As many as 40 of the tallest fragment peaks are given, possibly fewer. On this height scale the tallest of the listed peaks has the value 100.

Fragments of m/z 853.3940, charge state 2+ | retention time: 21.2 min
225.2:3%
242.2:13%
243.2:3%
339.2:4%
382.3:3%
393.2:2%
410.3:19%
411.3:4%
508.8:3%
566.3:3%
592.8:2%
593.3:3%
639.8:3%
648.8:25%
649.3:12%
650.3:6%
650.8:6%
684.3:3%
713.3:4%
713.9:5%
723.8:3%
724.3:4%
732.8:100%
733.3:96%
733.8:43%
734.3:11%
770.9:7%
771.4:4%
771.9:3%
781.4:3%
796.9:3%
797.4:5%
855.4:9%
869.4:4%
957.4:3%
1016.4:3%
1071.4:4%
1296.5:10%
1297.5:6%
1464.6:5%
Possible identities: {"LQPAPQDSGKSC(cam)GVDF": 0.99}
Mods: carbamidomethylation on C12
Elemental formula: C72H112N20O26S
Theoretical neutral mass: 1704.7777 Da
Error: -2.5 ppm
Bond coverage: 9 of 15
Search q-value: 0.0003
Source protein: S-arrestin (SAG, P10523)
Location: 136-151
Peptide ends: one end was not made by the enzyme
Fragment ions:
225.2:3% b2-NH3
242.2:13% b2
243.2:3% unknown
339.2:4% b3
382.3:3% a4
393.2:2% b4-NH3
410.3:19% b4
411.3:4% b4 13C
508.8:3% unknown
566.3:3% unknown
592.8:2% unknown
593.3:3% unknown
639.8:3% y12-H2O²⁺
648.8:25% y12²⁺
649.3:12% unknown
650.3:6% unknown
650.8:6% unknown
684.3:3% y6
713.3:4% b14²⁺
713.9:5% unknown
723.8:3% y14-H2O²⁺
724.3:4% unknown
732.8:100% y14²⁺
733.3:96% unknown
733.8:43% unknown
734.3:11% unknown
770.9:7% b15²⁺
771.4:4% unknown
771.9:3% unknown
781.4:3% unknown
796.9:3% y15²⁺
797.4:5% unknown
855.4:9% unknown
869.4:4% y8
957.4:3% unknown
1016.4:3% unknown
1071.4:4% y10
1296.5:10% y12
1297.5:6% y12 13C
1464.6:5% y14

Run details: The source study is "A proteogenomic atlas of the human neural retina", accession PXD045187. Sampled organism(s): Homo sapiens. The sample: material: neural retina; clinical group: healthy (no visual impairment). The sample was digested using chymotrypsin. The instrument in this experiment was timsTOF Pro 2. MS2 resolution: low (0.5 m/z tolerance).